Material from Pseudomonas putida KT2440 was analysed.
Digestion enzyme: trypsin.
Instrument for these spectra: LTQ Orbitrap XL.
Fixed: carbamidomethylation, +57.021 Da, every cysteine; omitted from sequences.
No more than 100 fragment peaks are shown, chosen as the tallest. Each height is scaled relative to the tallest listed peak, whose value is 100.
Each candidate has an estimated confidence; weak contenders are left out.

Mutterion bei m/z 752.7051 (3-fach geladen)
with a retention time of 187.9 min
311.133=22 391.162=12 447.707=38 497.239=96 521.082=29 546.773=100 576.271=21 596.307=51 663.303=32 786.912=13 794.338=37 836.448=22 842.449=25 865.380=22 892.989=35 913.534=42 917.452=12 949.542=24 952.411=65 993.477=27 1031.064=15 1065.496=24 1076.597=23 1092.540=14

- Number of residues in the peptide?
  21 residues long.

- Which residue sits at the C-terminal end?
  R, that is, arginine.

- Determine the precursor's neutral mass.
  In daltons, 2255.093, from (m/z − 1.00728) × 3.

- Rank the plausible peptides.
  HREAGDDLVVVLSAMSGETNR
Chance of being right: 0.99
Alternatives: -

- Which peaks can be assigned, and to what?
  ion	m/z
b10++	546.773
b9++	497.239
y9	952.411
b11++	596.307
b8++	447.707
y7	794.338
y6	663.303
b9	993.477
y10	1065.496
y8	865.380
y5	576.271
b10	1092.540
b7++	391.162
y18++	917.452

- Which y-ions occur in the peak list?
  y5, y6, y7, y8, y9, y10 and y18.

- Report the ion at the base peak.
  m/z 546.773 is labelled b10++, which refers to the first 10 residues (HREAGDDLVV), charge 2+.

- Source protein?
  Aspartate kinase (PP_4473, Q88EI9), residues 29 to 49.

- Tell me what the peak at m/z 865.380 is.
  It is y8 at m/z 865.380: the last 8 residues (AMSGETNR), charge 1+.